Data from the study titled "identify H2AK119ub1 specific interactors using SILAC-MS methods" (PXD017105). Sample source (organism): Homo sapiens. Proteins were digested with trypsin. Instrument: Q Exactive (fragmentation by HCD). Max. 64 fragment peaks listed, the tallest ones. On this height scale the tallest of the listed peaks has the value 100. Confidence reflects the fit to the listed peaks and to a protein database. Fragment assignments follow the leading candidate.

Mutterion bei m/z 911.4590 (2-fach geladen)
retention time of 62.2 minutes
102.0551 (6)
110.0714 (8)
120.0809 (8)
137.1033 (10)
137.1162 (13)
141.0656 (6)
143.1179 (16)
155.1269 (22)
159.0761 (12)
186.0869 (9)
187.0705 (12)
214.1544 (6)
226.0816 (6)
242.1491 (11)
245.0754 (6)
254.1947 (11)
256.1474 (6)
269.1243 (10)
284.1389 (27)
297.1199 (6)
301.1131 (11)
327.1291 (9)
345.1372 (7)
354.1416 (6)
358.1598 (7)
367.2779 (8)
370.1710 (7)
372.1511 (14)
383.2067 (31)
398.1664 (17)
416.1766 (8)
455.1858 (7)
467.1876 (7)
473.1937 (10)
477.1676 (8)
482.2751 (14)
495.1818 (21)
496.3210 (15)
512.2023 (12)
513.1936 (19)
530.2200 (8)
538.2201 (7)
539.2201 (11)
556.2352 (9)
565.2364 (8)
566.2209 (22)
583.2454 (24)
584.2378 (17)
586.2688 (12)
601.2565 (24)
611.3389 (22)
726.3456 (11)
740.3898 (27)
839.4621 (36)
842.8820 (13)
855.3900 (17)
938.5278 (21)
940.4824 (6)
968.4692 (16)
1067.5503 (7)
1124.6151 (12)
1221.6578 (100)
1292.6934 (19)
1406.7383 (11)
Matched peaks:
155.1269	y1
254.1947	y2
367.2779	y3
496.3210	y4
740.3898	y6
839.4621	y7
938.5278	y8
1124.6151	y9
1221.6578	y10
1292.6934	y11
1406.7383	y12
416.1766	b5
530.2200	b6
601.2565	b7
137.1162	y1-H2O
269.1243	b4-H2O
398.1664	b5-H2O
513.1936	b6-NH3
583.2454	b7-H2O
141.0656	GT-H2O internal
159.0761	GT internal
186.0869	NA internal
187.0705	GE internal
245.0754	ED internal
284.1389	PW internal
301.1131	GEN internal
345.1372	GTGE internal
358.1598	DEL internal
372.1511	GENA internal
383.2067	PWV internal
482.2751	PWVV internal
726.3456	PWVVED internal
102.0551	imm E
Ranking:
- AGTGENAPWVVEDELVK[+8.0142], probability 0.98
Molecular formula: C74[13C]6H124N18[15N]2O28
Monoisotopic mass: 1820.9036 Da
Precursor error: -0.1 ppm
Explained intensity: 63%
Bond coverage: 11 of 16
Protein: Tyrosine-protein kinase BAZ1B (BAZ1B, Q9UIG0)
Protein's organism: Homo sapiens
Order not fixed by the main ion series: A1-E5, E12-D13